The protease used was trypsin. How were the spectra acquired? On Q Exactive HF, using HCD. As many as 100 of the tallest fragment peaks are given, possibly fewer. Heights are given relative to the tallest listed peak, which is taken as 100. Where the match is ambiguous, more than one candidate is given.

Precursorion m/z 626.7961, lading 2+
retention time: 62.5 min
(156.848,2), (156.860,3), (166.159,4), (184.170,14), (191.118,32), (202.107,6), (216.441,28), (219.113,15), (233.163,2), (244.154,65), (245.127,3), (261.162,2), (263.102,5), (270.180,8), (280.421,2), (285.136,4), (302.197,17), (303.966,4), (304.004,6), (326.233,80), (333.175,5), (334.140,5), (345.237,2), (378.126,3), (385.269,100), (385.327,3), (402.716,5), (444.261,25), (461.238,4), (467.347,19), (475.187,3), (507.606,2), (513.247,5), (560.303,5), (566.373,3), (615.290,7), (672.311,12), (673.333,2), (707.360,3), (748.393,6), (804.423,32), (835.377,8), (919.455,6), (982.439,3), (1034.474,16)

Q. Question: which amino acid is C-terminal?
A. Residue: lysine (K).

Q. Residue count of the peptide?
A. The peptide is 11 residues long.

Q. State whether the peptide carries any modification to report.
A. No, there is none to report.

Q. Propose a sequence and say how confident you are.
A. AFDDPFVQGEK 0.99

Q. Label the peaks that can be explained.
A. y3 at 333.175 | y4 at 461.238 | y5 at 560.303 | y6 at 707.360 | y7 at 804.423 | y7 2+ at 402.716 | y8 at 919.455 | y9 at 1034.474 | b2 at 219.113 | b3 at 334.140 | a2 at 191.118 | FDD internal at 378.126